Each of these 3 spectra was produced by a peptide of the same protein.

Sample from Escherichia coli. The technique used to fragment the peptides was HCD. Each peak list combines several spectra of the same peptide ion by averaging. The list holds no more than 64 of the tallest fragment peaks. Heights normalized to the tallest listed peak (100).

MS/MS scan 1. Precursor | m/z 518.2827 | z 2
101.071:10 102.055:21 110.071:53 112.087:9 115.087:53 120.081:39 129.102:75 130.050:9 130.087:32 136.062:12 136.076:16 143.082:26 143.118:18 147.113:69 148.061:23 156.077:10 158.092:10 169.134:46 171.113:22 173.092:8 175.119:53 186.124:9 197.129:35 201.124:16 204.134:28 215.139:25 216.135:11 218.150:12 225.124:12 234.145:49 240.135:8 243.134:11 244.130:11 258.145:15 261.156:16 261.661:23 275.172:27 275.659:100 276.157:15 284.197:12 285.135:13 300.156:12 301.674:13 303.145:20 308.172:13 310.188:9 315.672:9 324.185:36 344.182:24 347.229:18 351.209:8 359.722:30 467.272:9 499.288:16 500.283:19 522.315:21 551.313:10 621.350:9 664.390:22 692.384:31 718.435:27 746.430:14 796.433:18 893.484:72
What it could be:
  AAPARPQPVE	very strong
Matched peaks:
101.071,imm(Q)
102.055,imm(E)
112.087,imm(R-NH3)
115.087,a2
130.050,y1-H2O
143.082,b2
148.061,y1
240.135,b3
344.182,y3
467.272,b5
664.390,a7
692.384,b7
796.433,y7
893.484,y8

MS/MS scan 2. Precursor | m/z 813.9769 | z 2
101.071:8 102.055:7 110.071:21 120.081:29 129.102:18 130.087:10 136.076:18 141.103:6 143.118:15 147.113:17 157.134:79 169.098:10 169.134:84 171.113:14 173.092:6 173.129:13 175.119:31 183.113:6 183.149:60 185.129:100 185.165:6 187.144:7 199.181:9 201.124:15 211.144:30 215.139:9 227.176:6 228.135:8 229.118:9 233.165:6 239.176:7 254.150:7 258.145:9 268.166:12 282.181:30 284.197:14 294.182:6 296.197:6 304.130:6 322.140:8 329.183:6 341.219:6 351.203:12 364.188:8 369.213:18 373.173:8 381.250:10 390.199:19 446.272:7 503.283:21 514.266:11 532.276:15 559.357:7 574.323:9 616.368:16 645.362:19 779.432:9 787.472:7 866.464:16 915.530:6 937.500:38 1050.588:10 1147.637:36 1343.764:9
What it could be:
  AIVPVPIASYLLNEK	very strong
Matched peaks:
102.055,imm(E)
129.102,y1-H2O
130.087,y1-NH3
136.076,imm(Y)
147.113,y1
157.134,a2
183.149,internal PI-CO
185.129,b2
199.181,internal LL-CO
211.144,internal PI
227.176,internal LL
228.135,internal LN
258.145,y2-H2O
282.181,internal PIA
284.197,b3
294.182,internal PVP
296.197,internal VPV
304.130,internal ASY-H2O
322.140,internal ASY
341.219,internal LLN
364.188,internal SYL
369.213,internal PIAS
373.173,y3-NH3
381.250,b4
390.199,y3
503.283,y4
532.276,internal PIASY
559.357,b6-H2O
574.323,y10^2
616.368,y5
645.362,internal PIASYL
779.432,y6
866.464,y7
937.500,y8
1050.588,y9
1147.637,y10
1343.764,y12

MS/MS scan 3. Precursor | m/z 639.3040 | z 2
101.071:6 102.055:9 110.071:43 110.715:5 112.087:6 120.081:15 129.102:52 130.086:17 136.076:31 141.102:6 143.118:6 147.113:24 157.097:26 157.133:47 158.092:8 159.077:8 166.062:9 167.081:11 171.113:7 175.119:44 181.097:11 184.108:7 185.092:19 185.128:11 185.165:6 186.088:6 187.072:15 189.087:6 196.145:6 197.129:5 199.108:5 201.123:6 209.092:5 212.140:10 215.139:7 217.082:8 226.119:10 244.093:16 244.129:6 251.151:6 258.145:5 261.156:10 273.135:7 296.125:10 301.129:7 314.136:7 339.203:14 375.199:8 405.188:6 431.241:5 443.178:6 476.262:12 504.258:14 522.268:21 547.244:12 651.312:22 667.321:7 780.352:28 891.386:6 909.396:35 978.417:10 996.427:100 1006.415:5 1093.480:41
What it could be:
  ALPSEEEFAER	very strong
Matched peaks:
102.055,imm(E)
112.087,imm(R-NH3)
120.081,imm(F)
157.097,internal PS-CO
157.133,a2
158.092,y1-NH3
167.081,internal PS-H2O
175.119,y1
185.092,internal PS
185.128,b2
189.087,internal SE-CO
217.082,internal SE
296.125,internal PSE-H2O
314.136,internal PSE
375.199,y3
443.178,internal PSEE
504.258,y4-H2O
522.268,y4
547.244,y9^2
651.312,y5
780.352,y6
891.386,y7-H2O
909.396,y7
978.417,y8-H2O
996.427,y8
1093.480,y9

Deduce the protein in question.
Ribonuclease E (rne, P21513).

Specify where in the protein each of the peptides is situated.
AIVPVPIASYLLNEK (441-455), ALPSEEEFAER (511-521), AAPARPQPVE (1052-1061).

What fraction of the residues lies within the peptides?
36 of 1061 residues, which is 3%.